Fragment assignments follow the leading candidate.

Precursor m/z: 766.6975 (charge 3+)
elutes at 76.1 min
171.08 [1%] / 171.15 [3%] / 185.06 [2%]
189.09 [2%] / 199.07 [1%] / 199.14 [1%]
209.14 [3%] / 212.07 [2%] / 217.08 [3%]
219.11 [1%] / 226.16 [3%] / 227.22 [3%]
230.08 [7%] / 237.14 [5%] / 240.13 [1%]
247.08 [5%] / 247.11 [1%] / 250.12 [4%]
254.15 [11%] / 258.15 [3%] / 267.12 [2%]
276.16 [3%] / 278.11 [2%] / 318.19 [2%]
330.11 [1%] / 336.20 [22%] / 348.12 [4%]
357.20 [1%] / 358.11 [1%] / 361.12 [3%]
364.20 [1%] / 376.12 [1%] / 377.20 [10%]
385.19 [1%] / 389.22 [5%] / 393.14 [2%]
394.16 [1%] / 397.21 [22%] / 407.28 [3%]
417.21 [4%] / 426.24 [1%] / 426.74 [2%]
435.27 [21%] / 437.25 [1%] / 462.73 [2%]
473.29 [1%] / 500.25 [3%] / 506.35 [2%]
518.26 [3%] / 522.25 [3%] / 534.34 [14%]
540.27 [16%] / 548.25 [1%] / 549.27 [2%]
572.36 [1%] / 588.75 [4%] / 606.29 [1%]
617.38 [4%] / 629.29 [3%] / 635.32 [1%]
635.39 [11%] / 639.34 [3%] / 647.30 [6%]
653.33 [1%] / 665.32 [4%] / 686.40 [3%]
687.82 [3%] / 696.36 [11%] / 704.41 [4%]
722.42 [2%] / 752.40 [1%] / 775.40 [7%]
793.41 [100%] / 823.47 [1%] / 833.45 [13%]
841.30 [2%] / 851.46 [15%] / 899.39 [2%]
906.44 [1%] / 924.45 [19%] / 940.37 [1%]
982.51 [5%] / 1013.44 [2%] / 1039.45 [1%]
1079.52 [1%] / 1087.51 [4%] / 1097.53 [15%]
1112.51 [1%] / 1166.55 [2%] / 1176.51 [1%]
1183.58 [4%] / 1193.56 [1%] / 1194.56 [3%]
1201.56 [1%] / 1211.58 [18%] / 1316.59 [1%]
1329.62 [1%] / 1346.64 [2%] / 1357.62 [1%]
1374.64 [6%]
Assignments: 276.16 = y2, 377.20 = y3, 540.27 = y4, 639.34 = y5, 696.36 = y6, 793.41 = y7, 397.21 = y7++, 924.45 = y8, 462.73 = y8++, 1087.51 = y9, 1201.56 = y10, 1316.59 = y11, 199.14 = b2, 336.20 = b3, 435.27 = b4, 534.34 = b5, 635.39 = b6, 722.42 = b7, 851.46 = b8, 426.24 = b8++, 982.51 = b9, 1097.53 = b10, 549.27 = b10++, 1211.58 = b11, 606.29 = b11++, 1374.64 = b12, 687.82 = b12++, 258.15 = y2-H2O, 522.25 = y4-H2O, 775.40 = y7-H2O, 906.44 = y8-H2O, 617.38 = b6-H2O, 704.41 = b7-H2O, 833.45 = b8-H2O, 1079.52 = b10-H2O, 1193.56 = b11-H2O, 1194.56 = b11-NH3, 1357.62 = b12-NH3, 171.15 = a2, 407.28 = a4, 506.35 = a5, 823.47 = a8, 1183.58 = a11, 1346.64 = a12, 171.08 = TS-H2O internal, 189.09 = TS internal, 199.07 = SE-H2O internal, 209.14 = VH-CO internal, 217.08 = SE internal, 230.08 = DN internal, 237.14 = VH internal, 247.08 = MD internal, 250.12 = NY-CO internal, 254.15 = PGV internal, 278.11 = NY internal, 358.11 = EMD-H2O internal, 361.12 = MDN internal, 376.12 = EMD internal, 385.19 = MPGV internal, 393.14 = DNY internal, 394.16 = YTE internal, 417.21 = PGVY internal, 437.25 = HVVT internal, 518.26 = PGVYT internal, 647.30 = PGVYTE internal, 426.74 = b8++ iso1
Best candidate: VVHVVTSEMDNYMPGVYTEK (confidence 99%)
Modifications: none | Calculated monoisotopic mass: 2297.0708 Da | Intensity explained: 87% | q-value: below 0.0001 | Source protein: Catenin alpha-1 (ctnna1, Q9PVF8) | Location: 552-571 | Precursor neutral mass: 2297.071 Da | Stretches of unproven order: E19-K20

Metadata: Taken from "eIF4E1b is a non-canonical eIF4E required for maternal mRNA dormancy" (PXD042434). This sample is of Danio rerio origin. Anti-GFP agarose immunoprecipitation from oocyte or embryo lysates, on-bead tryptic digestion; nanoLC (PepMap C18, 120 min gradient) on Orbitrap Exploris 480 or Orbitrap Eclipse with FAIMS, data-dependent acquisition. Cleaved with trypsin. For these spectra the fragmentation method was HCD.